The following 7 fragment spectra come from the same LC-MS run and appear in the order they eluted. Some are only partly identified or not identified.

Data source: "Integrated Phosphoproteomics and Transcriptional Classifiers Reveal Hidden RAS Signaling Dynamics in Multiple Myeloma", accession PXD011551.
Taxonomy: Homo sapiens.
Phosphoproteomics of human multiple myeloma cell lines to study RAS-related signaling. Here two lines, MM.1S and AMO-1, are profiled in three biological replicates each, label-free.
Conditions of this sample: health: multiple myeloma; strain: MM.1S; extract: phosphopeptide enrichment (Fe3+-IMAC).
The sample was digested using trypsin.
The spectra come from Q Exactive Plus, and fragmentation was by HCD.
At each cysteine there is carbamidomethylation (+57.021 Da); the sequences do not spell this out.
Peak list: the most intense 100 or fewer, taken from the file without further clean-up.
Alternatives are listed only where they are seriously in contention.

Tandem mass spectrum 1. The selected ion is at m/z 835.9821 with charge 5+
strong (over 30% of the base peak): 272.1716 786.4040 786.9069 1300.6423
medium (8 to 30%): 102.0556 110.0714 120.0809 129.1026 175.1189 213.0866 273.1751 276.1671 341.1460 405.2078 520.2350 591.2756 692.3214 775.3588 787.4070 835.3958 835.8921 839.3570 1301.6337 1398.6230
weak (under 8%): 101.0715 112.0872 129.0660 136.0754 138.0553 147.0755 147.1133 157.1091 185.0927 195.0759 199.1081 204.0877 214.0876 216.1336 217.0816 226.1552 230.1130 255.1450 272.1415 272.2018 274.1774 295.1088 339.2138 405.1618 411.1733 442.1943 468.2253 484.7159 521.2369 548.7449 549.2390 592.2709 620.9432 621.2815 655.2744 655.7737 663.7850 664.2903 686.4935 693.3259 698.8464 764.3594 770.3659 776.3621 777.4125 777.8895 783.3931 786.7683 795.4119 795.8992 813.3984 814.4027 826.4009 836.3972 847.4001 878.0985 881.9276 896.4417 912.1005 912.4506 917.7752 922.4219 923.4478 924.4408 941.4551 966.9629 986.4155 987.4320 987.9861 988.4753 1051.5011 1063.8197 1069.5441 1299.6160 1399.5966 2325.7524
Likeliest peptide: KPSGLNGEASKS[Phospho]QEMVHLVNKESSETPDQFM[Oxidation]TADETR as its M+2 isotope
Confidence: 45%
Competing matches: KPSGLNGEAS[Phospho]KSQEMVHLVNKESSETPDQFM[Oxidation]TADETR as its M+2 isotope, probability 20%; KPSGLNGEASKSQEMVHLVNKESSET[Phospho]PDQFM[Oxidation]TADETR as its M+2 isotope, probability 10%
Localization is not certain.
Precursor neutral mass: 4174.874 Da (M+2 peak)
Annotated peaks (top candidate): y6 at 692.3214, F immonium at 120.0809, y5 at 591.2756, y2 at 276.1671, y7 at 839.3570, y1 at 175.1189, y7-CH4SO at 775.3588, H immonium at 110.0714, y3 at 405.2078, PDQ internal at 341.1460, y4 at 520.2350, E immonium at 102.0556, y8-CH4SO at 922.4219, y7-CH4SO isotope at 776.3621, y11^2+ at 663.7850, b2 at 226.1552, y6 isotope at 693.3259, y8 at 986.4155, y11^2+ isotope at 664.2903, Q immonium at 101.0715, b10-H2O at 923.4478, b16-H3PO4^2+ at 813.3984, y11-NH3^2+ at 655.2744, b8 at 783.3931, R-NH3 immonium at 112.0872, b11 at 1069.5441, b17-H3PO4^2+ at 881.9276, b10 at 941.4551, b17^3+ isotope at 621.2815, y4 isotope at 521.2369, b17^3+ at 620.9432, y9-H2O^2+ at 548.7449, y9-NH3^2+ at 549.2390, TPDQ internal at 442.1943, y7-H2O^2+ at 411.1733, y11-NH3^2+ isotope at 655.7737, y1-H2O at 157.1091, SSET internal at 405.1618, y8-H2O^2+ at 484.7159

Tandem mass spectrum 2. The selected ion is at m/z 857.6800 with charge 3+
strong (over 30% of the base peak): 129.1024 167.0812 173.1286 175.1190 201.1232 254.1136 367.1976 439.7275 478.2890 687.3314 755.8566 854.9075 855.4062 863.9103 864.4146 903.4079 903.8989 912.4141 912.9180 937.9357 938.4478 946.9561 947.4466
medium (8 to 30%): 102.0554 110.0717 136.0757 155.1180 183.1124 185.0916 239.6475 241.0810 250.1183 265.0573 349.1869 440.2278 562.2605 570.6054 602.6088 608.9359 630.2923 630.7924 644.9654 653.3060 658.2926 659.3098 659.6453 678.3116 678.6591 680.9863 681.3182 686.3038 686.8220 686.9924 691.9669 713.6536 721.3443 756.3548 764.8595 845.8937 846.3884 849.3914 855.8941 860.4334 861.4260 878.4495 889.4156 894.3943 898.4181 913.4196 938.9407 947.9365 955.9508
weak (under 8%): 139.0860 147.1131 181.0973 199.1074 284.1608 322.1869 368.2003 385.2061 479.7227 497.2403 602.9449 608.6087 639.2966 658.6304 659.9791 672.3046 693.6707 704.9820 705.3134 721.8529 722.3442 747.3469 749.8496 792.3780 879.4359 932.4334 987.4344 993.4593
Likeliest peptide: LSTT[Phospho]PS[Phospho]PTSS[Phospho]LHEDGVEDFRR
Confidence: 55%
Competing matches: LST[Phospho]TPS[Phospho]PTSS[Phospho]LHEDGVEDFRR, probability 20%; LST[Phospho]T[Phospho]PSPTSS[Phospho]LHEDGVEDFRR, probability 10%
Localization is not certain.
Species: Homo sapiens
Precursor neutral mass: 2570.018 Da
Annotated peaks (top candidate): y7^2+ at 439.7275, y1 at 175.1190, b2 at 201.1232, y15-H3PO4^2+ isotope at 864.4146, a2 at 173.1286, y15-H3PO4^2+ at 863.9103, y3 at 478.2890, y7 at 878.4495, y3^2+ at 239.6475, y7^2+ isotope at 440.2278, H immonium at 110.0717, y12-H3PO4^2+ at 721.3443, y13-H3PO4^2+ at 764.8595, y7-H2O at 860.4334, y10^2+ at 630.2923, b2-H2O at 183.1124, y7-NH3 at 861.4260, E immonium at 102.0554, y11-NH3^2+ at 678.3116, y10^2+ isotope at 630.7924, y8^2+ at 497.2403, b3-H2O at 284.1608, b4-H3PO4 at 385.2061

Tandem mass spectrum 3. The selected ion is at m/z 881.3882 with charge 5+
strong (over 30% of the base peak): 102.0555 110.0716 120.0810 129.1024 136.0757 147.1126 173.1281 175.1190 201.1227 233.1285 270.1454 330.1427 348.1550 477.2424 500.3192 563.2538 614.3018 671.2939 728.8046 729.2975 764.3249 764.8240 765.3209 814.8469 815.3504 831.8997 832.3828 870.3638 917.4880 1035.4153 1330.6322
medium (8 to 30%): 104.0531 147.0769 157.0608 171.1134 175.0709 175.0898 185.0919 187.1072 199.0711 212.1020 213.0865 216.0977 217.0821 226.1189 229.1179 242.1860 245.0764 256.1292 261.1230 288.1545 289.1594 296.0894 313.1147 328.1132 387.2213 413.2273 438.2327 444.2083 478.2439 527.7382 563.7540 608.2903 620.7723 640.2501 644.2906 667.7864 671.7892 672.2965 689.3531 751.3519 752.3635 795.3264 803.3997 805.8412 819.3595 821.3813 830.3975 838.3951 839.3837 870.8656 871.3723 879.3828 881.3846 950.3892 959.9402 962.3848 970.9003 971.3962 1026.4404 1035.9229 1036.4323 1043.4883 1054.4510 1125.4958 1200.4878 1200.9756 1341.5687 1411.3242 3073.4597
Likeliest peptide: SSISSVLKDPDSNPYSLLDNTES[Phospho]DQTADTDASESHHSTNR as its M+2 isotope
Confidence: 85%
Species: Homo sapiens
Precursor neutral mass: 4401.905 Da (M+2 peak)
Annotated peaks: y14^2+ at 764.3249, y15^2+ at 814.8469, y5 at 614.3018, PY-CO internal at 233.1285, y13^2+ at 728.8046, y12^2+ at 671.2939, E immonium at 102.0555, y4 at 477.2424, b3-H2O at 270.1454, y1 at 175.1190, SI internal at 201.1227, Y immonium at 136.0757, y15^2+ isotope at 815.3504, SI-CO internal at 173.1281, y14^2+ isotope at 764.8240, b13 at 1330.6322, y10^2+ at 563.2538, y16-NH3^2+ at 870.3638, PYS internal at 348.1550, b9 at 917.4880, y19-H3PO4^2+ at 1035.4153, H immonium at 110.0716, PYS-H2O internal at 330.1427, y14^2+ 2nd isotope at 765.3209, b2 at 175.0709, DT-H2O internal at 199.0711, y10 at 1125.4958, y19-H3PO4^2+ isotope at 1035.9229, DP-CO internal at 185.0919, PY internal at 261.1230, y7 at 838.3951, y9 at 1054.4510, y6 at 751.3519, DP internal at 213.0865, y18-H3PO4^2+ at 970.9003, y32^3+ at 1200.4878, y15-H2O^2+ at 805.8412, y4 isotope at 478.2439, y10^2+ isotope at 563.7540, LD internal at 229.1179, y16-NH3^2+ isotope at 870.8656, y18-H3PO4^2+ isotope at 971.3962, ISSV internal at 387.2213, y16-NH3^2+ 2nd isotope at 871.3723, y19-H3PO4^2+ 2nd isotope at 1036.4323, PYSLLD internal at 689.3531, NT internal at 216.0977, NP internal at 212.1020, y12 at 1341.5687, y11^2+ at 620.7723, y8-NH3 at 950.3892, b2-H2O at 157.0608, DT internal at 217.0821, LK internal at 242.1860, y9^2+ at 527.7382, SV internal at 187.1072, b5-H2O at 444.2083, DPD internal at 328.1132, a2 at 147.0769, b16^2+ at 839.3837, b3 at 288.1545, b16-H2O^2+ at 830.3975

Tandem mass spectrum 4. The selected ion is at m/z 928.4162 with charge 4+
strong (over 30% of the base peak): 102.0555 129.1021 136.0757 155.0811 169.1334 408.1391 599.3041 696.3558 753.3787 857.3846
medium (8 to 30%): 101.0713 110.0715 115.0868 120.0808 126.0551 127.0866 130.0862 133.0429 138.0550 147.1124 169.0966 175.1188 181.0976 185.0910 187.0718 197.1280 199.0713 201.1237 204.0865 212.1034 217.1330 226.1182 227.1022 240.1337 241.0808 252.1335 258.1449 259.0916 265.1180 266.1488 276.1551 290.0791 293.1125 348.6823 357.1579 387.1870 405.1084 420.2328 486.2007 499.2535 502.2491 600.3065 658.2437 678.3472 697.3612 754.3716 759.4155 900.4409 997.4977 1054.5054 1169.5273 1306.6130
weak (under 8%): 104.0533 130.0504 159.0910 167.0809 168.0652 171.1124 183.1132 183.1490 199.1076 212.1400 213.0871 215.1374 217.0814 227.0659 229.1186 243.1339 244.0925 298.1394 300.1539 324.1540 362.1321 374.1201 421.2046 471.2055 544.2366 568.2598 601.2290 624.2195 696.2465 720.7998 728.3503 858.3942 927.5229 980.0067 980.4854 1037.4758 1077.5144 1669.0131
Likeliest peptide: YEDYSELGELPPRS[Phospho]PLEPVCEDGPFGPPPEEK as its M+1 isotope
Confidence: 70%
Competing matches: YEDYS[Phospho]ELGELPPRSPLEPVCEDGPFGPPPEEK as its M+1 isotope, probability 15%
Localization is not certain.
Species: Homo sapiens
Precursor neutral mass: 3709.636 Da (M+1 peak)
Annotated peaks (top candidate): y6 at 696.3558, Y immonium at 136.0757, y5 at 599.3041, y7 at 753.3787, E immonium at 102.0555, PV-CO internal at 169.1334, y1-H2O at 129.1021, b3 at 408.1391, GP internal at 155.0811, y4 at 502.2491, F immonium at 120.0808, C(cam) immonium at 133.0429, y10 at 1054.5054, a2 at 265.1180, y2-H2O at 258.1449, y8 at 900.4409, PV internal at 197.1280, y2 at 276.1551, EE internal at 259.0916, EE-H2O internal at 241.0808, y9 at 997.4977, GP-CO internal at 127.0866, EP internal at 227.1022, y1 at 147.1124, b2 at 293.1125, y6 isotope at 697.3612, y1-NH3 at 130.0862, y5 isotope at 600.3065, y6-H2O at 678.3472, y6^2+ at 348.6823, GE internal at 187.0718, PVC internal at 357.1579, b5 at 658.2437, y11 at 1169.5273, CED internal at 405.1084, GPP internal at 252.1335, CE internal at 290.0791, y9^2+ at 499.2535, y3-H2O at 387.1870, SE-H2O internal at 199.0713, EPVC internal at 486.2007, EP-CO internal at 199.1076, PPRS[Phospho]PL internal at 728.3503, SE internal at 217.0814, PPPE internal at 421.2046, EL internal at 243.1339, EL-CO internal at 215.1374, PPE internal at 324.1540, y5^2+ at 300.1539, y10-NH3 at 1037.4758, LG internal at 171.1124, b19-H3PO4^2+ at 1077.5144, y13-H2O^2+ at 720.7998, y9-NH3 at 980.4854, PVCED internal at 601.2290

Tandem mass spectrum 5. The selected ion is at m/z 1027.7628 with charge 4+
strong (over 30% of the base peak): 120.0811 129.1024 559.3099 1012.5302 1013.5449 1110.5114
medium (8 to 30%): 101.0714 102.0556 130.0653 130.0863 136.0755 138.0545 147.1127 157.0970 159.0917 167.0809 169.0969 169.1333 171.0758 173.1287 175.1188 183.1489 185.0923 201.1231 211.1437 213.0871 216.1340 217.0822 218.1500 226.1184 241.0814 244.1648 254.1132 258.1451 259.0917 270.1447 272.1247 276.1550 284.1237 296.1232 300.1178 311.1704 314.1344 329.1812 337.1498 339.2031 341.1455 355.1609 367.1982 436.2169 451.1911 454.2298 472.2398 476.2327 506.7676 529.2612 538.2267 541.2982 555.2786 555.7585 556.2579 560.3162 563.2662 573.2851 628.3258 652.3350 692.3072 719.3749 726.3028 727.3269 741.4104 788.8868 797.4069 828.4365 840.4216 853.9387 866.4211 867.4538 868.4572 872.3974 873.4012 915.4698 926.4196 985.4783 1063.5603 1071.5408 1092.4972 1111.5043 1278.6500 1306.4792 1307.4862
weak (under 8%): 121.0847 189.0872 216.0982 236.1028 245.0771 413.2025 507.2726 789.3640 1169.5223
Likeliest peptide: SKPSEPIQPVNTWEISSLPSSTVTSETLPSSLS[Phospho]PSVEK as its M+2 isotope
Confidence: 90%
Species: Homo sapiens
Precursor neutral mass: 4107.022 Da (M+2 peak)
Annotated peaks: y10-H3PO4 at 1012.5302, y10 at 1110.5114, y1-H2O at 129.1024, y5 at 559.3099, b8 at 867.4538, y10^2+ at 555.7585, W immonium at 159.0917, PIQ internal at 339.2031, y1 at 147.1127, PSS-H2O internal at 254.1132, E immonium at 102.0556, b14^2+ at 797.4069, b2 at 216.1340, y5 isotope at 560.3162, y10-H3PO4^2+ at 506.7676, b8 isotope at 868.4572, y6-H3PO4 at 628.3258, y1-NH3 at 130.0863, PSSTVT internal at 573.2851, y2 at 276.1550, b3^2+ at 157.0970, PSE internal at 314.1344, y10^2+ isotope at 556.2579, y9-H3PO4 at 915.4698, PVN internal at 311.1704, y5-H2O at 541.2982, y2-H2O at 258.1451, b10 at 1063.5603, b5 at 529.2612, y7-H3PO4 at 741.4104, PSSTV internal at 472.2398, PSE-H2O internal at 296.1232, b12 at 1278.6500, Q immonium at 101.0714, y8-H3PO4 at 828.4365, y6 at 726.3028, b15^2+ at 853.9387, y10-H2O at 1092.4972, PSS internal at 272.1247, y8 at 926.4196, b14-NH3^2+ at 788.8868, PSVE internal at 413.2025, y10-H3PO4^2+ isotope at 507.2726

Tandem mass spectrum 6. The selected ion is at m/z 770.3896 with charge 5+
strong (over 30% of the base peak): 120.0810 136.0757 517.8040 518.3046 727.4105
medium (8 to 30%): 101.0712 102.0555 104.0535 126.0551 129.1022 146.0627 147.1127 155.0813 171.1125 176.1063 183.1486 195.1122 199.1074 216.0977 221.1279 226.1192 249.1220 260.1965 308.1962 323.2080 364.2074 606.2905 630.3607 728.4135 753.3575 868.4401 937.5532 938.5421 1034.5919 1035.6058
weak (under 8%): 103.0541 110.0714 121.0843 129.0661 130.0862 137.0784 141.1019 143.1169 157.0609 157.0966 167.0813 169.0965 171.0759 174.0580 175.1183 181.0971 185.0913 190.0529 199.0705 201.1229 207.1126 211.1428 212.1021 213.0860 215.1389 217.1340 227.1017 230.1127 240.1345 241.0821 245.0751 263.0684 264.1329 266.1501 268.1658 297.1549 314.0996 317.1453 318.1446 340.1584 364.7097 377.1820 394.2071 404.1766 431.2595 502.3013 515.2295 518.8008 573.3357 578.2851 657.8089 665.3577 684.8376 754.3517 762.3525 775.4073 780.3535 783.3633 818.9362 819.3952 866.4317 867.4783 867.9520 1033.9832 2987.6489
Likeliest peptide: FTSSQTQS[Phospho]PTPPKPPSPSFELGLSSFPPLPGAAGNLK as its M+1 isotope
Confidence: 30%
Competing matches: FTSSQTQSPTPPKPPS[Phospho]PSFELGLSSFPPLPGAAGNLK as its M+1 isotope, probability 20%; FTSSQTQSPT[Phospho]PPKPPSPSFELGLSSFPPLPGAAGNLK as its M+1 isotope, probability 20%; FTSSQTQSPTPPKPPSPSFELGLS[Phospho]SFPPLPGAAGNLK as its M+1 isotope, probability 10%
Localization is not certain.
Precursor neutral mass: 3846.912 Da (M+1 peak)
Annotated peaks (top candidate): F immonium at 120.0810, y11^2+ at 517.8040, y8 at 727.4105, y11^2+ isotope at 518.3046, y11 at 1034.5919, y8^2+ at 364.2074, y10 at 937.5532, PPK internal at 323.2080, y1-H2O at 129.1022, LG internal at 171.1125, PPL internal at 308.1962, PGA internal at 226.1192, y8 isotope at 728.4135, E immonium at 102.0555, y1 at 147.1127, a2 at 221.1279, Q immonium at 101.0712, PT internal at 199.1074, y2 at 260.1965, PP internal at 195.1122, b2 at 249.1220, y7 at 630.3607, PL-CO internal at 183.1486, SQ internal at 216.0977, PG internal at 155.0813, PS-H2O internal at 167.0813, y4 at 431.2595, QT-H2O internal at 212.1021, y1-NH3 at 130.0862, b3-H2O at 318.1446, y8^2+ isotope at 364.7097, PS-CO internal at 157.0966, PL internal at 211.1428, PS internal at 185.0913, GA internal at 129.0661, PT-H2O internal at 181.0971, PGAA internal at 297.1549, LG-CO internal at 143.1169, LS internal at 201.1229, y6 at 573.3357, F immonium isotope at 121.0843, SQT internal at 317.1453, TSSQ internal at 404.1766, y5 at 502.3013, LPG internal at 268.1658, b7-H2O at 762.3525, b7 at 780.3535, QT internal at 230.1127

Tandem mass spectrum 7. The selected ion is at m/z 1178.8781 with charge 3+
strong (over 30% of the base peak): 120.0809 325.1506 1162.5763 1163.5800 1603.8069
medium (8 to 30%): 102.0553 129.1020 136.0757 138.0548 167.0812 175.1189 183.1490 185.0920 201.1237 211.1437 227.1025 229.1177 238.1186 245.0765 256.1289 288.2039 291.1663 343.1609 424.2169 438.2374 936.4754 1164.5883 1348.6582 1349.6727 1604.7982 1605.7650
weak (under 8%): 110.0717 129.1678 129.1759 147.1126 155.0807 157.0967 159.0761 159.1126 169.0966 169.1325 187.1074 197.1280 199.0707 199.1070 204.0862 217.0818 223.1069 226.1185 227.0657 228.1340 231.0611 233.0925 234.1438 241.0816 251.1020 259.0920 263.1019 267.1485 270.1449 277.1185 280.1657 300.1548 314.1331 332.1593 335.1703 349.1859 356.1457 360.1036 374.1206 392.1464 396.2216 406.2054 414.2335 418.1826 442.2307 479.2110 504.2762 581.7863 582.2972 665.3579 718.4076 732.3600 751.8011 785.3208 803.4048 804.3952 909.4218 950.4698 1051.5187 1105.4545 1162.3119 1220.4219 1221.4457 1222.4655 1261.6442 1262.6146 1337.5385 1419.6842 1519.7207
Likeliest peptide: YSVEASS[Phospho]PGHGS[Phospho]PLSSLLPSASVPESMTISELR as its M+2 isotope
Confidence: 40%
Competing matches: YSVEAS[Phospho]SPGHGS[Phospho]PLSSLLPSASVPESMTISELR as its M+2 isotope, probability 20%; YSVEAS[Phospho]S[Phospho]PGHGSPLSSLLPSASVPESMTISELR as its M+2 isotope, probability 5%; YSVEASS[Phospho]PGHGSPLSS[Phospho]LLPSASVPESMTISELR as its M+2 isotope, probability 5%
Localization is not certain.
Precursor neutral mass: 3533.612 Da (M+2 peak)
Annotated peaks (top candidate): y10 at 1162.5763, y10 isotope at 1163.5800, y15 at 1603.8069, Y immonium at 136.0757, y15 isotope at 1604.7982, y1 at 175.1189, PSA-H2O internal at 238.1186, y10 2nd isotope at 1164.5883, y2 at 288.2039, PSAS internal at 343.1609, PSA internal at 256.1289, y12 isotope at 1349.6727, y8 at 936.4754, y12 at 1348.6582, E immonium at 102.0553, b2 at 251.1020, b3-H2O at 332.1593, b12-H3PO4 at 1221.4457, y10^2+ at 581.7863, a2 at 223.1069, y11 at 1261.6442, b2-H2O at 233.0925, y6 at 718.4076, b4 at 479.2110, PSASV internal at 442.2307, y4 at 504.2762, PES internal at 314.1331, VEA internal at 300.1548, H immonium at 110.0717